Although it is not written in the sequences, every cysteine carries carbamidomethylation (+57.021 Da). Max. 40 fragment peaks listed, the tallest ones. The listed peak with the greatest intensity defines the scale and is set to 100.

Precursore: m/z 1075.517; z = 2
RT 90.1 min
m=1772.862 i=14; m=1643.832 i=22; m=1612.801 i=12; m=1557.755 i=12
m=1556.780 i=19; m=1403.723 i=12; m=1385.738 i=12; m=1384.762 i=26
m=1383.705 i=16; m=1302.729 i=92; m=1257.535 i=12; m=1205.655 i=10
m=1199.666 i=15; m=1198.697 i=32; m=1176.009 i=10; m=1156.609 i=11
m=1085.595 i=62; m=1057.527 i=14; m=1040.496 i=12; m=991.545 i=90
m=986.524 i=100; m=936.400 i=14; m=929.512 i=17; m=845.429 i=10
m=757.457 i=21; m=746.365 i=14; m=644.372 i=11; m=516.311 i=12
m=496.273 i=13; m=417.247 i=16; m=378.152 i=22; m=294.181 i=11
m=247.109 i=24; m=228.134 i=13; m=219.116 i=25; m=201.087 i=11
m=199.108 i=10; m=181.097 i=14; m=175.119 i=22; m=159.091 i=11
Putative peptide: M[Oxidation]VMESGDWLVGGDLQVLER
Match confidence: 0.85
Close rivals: MVM[Oxidation]ESGDWLVGGDLQVLER [0.10]
The doubt is over which residue is modified.
Modified residues: oxidation on M1
Intensity explained: 52%
Precursor neutral mass: 2149.019 Da
Order not fixed by the main ion series: M1-V2, G6-D7, G12-D13, L17-E18
Assigned peaks (first sequence): imm(W) (159.091), y1 (175.119), a2 (219.116), int QV (228.134), b2 (247.109), b3 (378.152), y3 (417.247), y4 (516.311), y5 (644.372), y6 (757.457), y8 (929.512), y9 (986.524), y10 (1085.595), y11 (1198.697), y12 (1384.762), y14 (1556.780), y15 (1643.832), y16 (1772.862)

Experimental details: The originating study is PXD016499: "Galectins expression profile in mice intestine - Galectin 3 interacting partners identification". Sample origin: Mus musculus. Sample conditions: strain: C57BL/6; material: jejunum enterocytes. The enzyme used for digestion was trypsin. Fragment ions were generated by HCD.